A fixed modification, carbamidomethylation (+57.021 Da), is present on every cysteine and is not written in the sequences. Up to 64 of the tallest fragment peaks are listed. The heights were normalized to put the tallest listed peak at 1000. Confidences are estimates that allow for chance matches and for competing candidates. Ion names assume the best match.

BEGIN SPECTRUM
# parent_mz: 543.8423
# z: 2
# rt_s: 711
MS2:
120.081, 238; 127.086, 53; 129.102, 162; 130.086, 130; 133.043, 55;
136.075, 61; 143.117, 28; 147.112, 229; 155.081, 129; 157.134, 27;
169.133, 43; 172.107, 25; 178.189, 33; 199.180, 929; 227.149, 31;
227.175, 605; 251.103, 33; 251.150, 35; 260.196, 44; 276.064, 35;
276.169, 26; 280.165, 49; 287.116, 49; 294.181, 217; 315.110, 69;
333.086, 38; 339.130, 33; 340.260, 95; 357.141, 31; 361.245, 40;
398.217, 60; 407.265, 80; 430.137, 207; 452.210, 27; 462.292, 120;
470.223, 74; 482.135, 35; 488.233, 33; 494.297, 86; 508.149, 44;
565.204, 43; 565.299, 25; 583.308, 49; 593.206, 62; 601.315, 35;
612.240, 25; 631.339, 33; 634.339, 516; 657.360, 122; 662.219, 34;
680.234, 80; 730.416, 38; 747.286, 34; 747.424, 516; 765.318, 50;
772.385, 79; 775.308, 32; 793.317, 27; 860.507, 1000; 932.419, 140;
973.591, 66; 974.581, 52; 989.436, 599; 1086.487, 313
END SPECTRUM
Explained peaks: 147.112 is y1 +K, 260.196 is y2 +L, 361.245 is y3 +T, 462.292 is y4 +T, 634.339 is y6 +GD, 747.424 is y7 +L, 860.507 is y8 +I, 973.591 is y9 +I, 227.175 is b2 +II, 340.260 is b3 +I, 129.102 is y1-H2O, 130.086 is y1-NH3, 199.180 is a2
Peptide: IIILGDTTLK
Probability correct: 99%
Modified residues: none; Formula: C50H91N11O15; Monoisotopic mass: 1085.6696 Da; Backbone bonds with an ion: 8 of 9; Precursor neutral mass: 1085.670 Da
Probable co-eluting peptide: PGCDYSLFK (2+), giving 155.081 is b2, 294.181 is y2, 315.110 is b3, 407.265 is y3, 430.137 is b4, 494.297 is y4, 593.206 is b5, 657.360 is y5, 680.234 is b6, 772.385 is y6, 793.317 is b7, 932.419 is y7, 989.436 is y8

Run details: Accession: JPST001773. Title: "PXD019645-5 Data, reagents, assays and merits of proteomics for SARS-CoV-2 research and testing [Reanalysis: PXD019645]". Protease used: trypsin. Measured on Orbitrap Fusion Lumos.